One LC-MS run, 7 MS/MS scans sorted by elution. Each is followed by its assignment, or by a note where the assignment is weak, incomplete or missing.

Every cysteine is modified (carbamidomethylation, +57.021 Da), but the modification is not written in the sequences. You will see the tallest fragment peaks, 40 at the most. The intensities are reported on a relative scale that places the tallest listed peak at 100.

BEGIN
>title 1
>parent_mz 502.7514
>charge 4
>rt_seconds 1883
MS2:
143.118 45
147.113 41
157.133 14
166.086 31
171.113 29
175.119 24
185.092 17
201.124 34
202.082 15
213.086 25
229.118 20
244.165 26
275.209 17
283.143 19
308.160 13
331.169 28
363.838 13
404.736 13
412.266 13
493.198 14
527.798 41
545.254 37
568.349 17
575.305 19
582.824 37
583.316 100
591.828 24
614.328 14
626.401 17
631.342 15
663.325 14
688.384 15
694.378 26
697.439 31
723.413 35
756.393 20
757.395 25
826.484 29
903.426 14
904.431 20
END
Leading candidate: unknown
Observed mass: 2006.976 Da

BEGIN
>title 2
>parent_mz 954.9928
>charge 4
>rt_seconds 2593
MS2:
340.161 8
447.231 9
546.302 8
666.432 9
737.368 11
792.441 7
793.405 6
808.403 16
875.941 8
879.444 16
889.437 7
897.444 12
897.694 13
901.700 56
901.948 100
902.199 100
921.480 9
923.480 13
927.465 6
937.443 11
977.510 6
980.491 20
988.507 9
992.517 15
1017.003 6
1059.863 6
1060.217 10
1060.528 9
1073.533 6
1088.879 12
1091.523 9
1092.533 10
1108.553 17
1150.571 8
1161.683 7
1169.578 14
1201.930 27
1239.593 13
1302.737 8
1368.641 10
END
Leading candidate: VLPGGQSFEWLRPQELLDAQQSSEKAEFVVGGASR isolated at M+1 - 85%
Calculated mass: 3814.9279 Da | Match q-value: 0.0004 | Observed mass: 3815.942 Da (M+1 peak) | Stretches of unproven order: V1-L2, G5-Q6, F8-D18, A19-K25, F28-V29, G31-R35
Ions assigned:
* 340.161 = internal-PGGQ
* 447.231 = y5
* 546.302 = y6
* 792.441 = y8
* 875.941 = y17++
* 897.444 = b9-H2O
* 901.700 = y33++++
* 901.948 = y33++++ isotope
* 902.199 = y33++++ 2nd isotope
* 921.480 = y9
* 992.517 = y10
* 1059.863 = y28+++
* 1060.528 = b19-NH3++
* 1088.879 = y29+++
* 1150.571 = y31+++
* 1169.578 = y32+++
* 1201.930 = y33+++

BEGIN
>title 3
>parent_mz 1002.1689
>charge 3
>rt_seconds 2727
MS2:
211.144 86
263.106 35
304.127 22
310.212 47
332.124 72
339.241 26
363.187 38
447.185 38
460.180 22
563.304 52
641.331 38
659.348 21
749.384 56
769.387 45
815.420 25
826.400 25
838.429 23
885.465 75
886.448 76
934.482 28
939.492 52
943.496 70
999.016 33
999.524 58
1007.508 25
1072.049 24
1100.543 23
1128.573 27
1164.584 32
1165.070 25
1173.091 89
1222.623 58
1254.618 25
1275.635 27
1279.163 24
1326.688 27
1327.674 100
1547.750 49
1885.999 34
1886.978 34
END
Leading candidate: DSFPLVWEQ(deam)PLKGETFELHWSITDK isolated at M+1 - 90%
Calculated mass: 3002.4702 Da | Observed mass: 3003.485 Da (M+1 peak) | Stretches of unproven order: D1-S2, W7-T15, S21-I22, T23-K25
Ions assigned:
* 211.144 = internal-PL
* 310.212 = internal-PLV
* 332.124 = b3-H2O
* 339.241 = internal-PLK
* 363.187 = y3
* 447.185 = b4
* 563.304 = y5
* 641.331 = b6-H2O
* 659.348 = b6
* 749.384 = y6
* 886.448 = y7
* 934.482 = y23+++
* 999.524 = y8
* 1128.573 = y9
* 1164.584 = y19-NH3++
* 1173.091 = y19++
* 1222.623 = y20++
* 1275.635 = y10
* 1279.163 = y21++
* 1327.674 = y22++

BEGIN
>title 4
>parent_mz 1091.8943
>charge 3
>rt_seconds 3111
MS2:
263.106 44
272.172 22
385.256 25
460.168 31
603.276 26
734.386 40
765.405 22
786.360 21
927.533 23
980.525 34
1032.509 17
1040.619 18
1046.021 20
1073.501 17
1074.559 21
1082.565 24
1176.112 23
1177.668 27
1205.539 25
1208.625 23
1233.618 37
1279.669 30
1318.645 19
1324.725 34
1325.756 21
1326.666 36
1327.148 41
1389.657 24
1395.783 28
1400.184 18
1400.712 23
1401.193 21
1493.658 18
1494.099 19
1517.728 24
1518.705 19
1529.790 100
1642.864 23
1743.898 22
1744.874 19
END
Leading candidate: NYDGRLEIDELAQILPTEQNFLLQFHR isolated at M+1 - 60%
Observed mass: 3272.661 Da (M+1 peak)
Ions assigned:
* 603.276 = b10++
* 765.405 = y12++
* 1205.539 = b10
* 1318.645 = b11
* 1389.657 = b12
* 1517.728 = b13
* 1529.790 = y12
* 1642.864 = y13
* 1743.898 = b15

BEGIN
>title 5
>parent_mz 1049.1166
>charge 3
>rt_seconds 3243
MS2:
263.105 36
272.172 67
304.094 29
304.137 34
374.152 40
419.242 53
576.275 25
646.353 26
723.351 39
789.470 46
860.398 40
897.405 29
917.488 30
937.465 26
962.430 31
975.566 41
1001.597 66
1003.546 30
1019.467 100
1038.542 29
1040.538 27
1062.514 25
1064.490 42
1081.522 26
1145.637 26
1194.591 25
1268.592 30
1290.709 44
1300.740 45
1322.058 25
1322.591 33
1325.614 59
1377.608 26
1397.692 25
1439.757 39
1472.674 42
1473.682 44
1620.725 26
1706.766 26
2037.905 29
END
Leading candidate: NMQQGGGDGFDPFSSFFGGFGFHFEGSQR isolated at M+1 - 90%
Calculated mass: 3143.3257 Da | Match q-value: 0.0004 | Observed mass: 3144.328 Da (M+1 peak) | Stretches of unproven order: N1-Q3, G5-D11, P12-F13, S15-F16, G19-F20, G21-F22, E25-R29
Ions assigned:
* 374.152 = b3
* 576.275 = y5
* 723.351 = y6
* 860.398 = y7
* 897.405 = y16++
* 962.430 = y17-NH3++
* 1019.467 = y18++
* 1064.490 = y9
* 1268.592 = y11
* 1322.058 = y25++
* 1325.614 = y12
* 1377.608 = y26-NH3++
* 1472.674 = y13
* 1473.682 = y13 isotope
* 1706.766 = y15
* 2037.905 = y18

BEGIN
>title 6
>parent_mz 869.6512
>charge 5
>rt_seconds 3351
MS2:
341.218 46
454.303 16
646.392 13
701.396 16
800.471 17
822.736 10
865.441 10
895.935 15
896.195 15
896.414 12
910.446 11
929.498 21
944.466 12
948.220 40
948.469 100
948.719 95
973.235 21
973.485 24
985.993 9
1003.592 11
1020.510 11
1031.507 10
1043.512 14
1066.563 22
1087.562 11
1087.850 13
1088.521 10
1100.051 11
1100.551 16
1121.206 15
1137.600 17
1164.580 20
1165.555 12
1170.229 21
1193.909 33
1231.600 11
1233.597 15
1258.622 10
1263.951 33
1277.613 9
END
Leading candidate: NILLVPIAFTSDHIETLHELDIEYAEEVAHEVGIENIR isolated at M+2 - 90%
Calculated mass: 4341.2169 Da | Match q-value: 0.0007 | Observed mass: 4343.220 Da (M+2 peak) | Stretches of unproven order: N1-L3, T10-H18, I22-V28, G33-R38
Ions assigned:
* 341.218 = b3
* 454.303 = b4
* 701.396 = y6
* 800.471 = y7
* 929.498 = y8
* 985.993 = y17++
* 1043.512 = y18++
* 1066.563 = y9
* 1100.051 = y19++
* 1100.551 = y19++ isotope
* 1121.206 = y29+++
* 1137.600 = y10
* 1164.580 = y20++
* 1170.229 = y30+++
* 1193.909 = y31+++
* 1231.600 = y32+++
* 1263.951 = y33+++

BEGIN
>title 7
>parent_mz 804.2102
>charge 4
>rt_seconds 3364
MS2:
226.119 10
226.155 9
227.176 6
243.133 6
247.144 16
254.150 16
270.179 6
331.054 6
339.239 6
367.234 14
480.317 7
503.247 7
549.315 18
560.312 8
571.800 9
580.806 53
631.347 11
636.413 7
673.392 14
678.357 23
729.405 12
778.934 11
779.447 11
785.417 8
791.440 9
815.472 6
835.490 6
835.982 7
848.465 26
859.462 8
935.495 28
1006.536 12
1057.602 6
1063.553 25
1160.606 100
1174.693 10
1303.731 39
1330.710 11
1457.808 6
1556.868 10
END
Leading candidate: VFLEALKPYIEPGVIIVGLPGASGLEFQVR isolated at M+2 - 99%
Calculated mass: 3210.8057 Da | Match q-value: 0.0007 | Observed mass: 3212.812 Da (M+2 peak) | Stretches of unproven order: V1-F2, L3-A5, K7-I10, P12-G13, I16-V17, G18-L19, F27-R30
Ions assigned:
* 226.119 = internal-PGA
* 226.155 = internal-KP
* 227.176 = internal-II
* 243.133 = internal-LE
* 247.144 = b2
* 254.150 = internal-PGV
* 270.179 = internal-GVI
* 339.239 = internal-LKP
* 367.234 = internal-PGVI
* 480.317 = internal-PGVII
* 503.247 = internal-PYIE
* 549.315 = y4
* 560.312 = b5
* 571.800 = y11-H2O++
* 580.806 = y11++
* 673.392 = b6
* 678.357 = y5
* 729.405 = b13++
* 778.934 = b14++
* 791.440 = y6
* 835.490 = b15++
* 848.465 = y7
* 935.495 = y8
* 1006.536 = y9
* 1063.553 = y10
* 1160.606 = y11
* 1174.693 = b10
* 1303.731 = b11
* 1330.710 = y13
* 1457.808 = b13
* 1556.868 = b14

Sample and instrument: The material is from Pocillopora acuta. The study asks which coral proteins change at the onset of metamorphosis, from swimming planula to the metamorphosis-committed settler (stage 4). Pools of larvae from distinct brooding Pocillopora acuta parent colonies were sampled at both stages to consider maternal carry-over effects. The sample: material: whole larvae (pool of 10); time: stage 4 settler. The protease here was trypsin. The instrument was Q Exactive HF, and the fragmentation method was HCD.